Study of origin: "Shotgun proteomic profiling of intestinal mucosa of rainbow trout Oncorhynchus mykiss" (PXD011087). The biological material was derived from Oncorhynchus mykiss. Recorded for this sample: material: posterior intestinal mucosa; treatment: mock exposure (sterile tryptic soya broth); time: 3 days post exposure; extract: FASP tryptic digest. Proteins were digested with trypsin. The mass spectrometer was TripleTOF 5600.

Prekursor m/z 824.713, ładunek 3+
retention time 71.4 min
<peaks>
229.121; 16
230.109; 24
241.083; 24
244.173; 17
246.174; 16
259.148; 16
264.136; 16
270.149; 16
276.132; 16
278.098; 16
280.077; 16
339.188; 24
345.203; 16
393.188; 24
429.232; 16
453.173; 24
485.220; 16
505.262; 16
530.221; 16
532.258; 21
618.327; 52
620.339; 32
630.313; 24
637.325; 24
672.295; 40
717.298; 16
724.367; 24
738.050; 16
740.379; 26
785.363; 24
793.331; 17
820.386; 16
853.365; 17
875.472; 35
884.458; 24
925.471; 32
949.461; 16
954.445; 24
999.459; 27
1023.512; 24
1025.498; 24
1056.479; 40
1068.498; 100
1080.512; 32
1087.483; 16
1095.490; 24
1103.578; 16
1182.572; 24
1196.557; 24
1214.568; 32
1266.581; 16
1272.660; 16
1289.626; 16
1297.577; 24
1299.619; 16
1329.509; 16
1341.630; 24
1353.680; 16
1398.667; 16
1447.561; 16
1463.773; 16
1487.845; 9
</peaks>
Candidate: HNC[+57.0215]LFLVDC[+57.0215]VASMGGAPLHMDK
Confidence: highly likely
Also possible: none close
PTMs: carbamidomethylation on C3 and carbamidomethylation on C9 | Formula: C105H166N30O31S4 | From protein: Alanine--glyoxylate aminotransferase (agxta, A0A8C7LU83) | Taxon: Oncorhynchus mykiss | Residues whose order the peaks leave open: H1-F5, C9-V10, A11-S12, G14-A16, P17-K22
Ions assigned:
393.19 → b6++
672.30 → b5
740.38 → y6
785.36 → b6
884.46 → b7
925.47 → y9
999.46 → b8
1056.48 → y10
1196.56 → y12-H2O
1214.57 → y12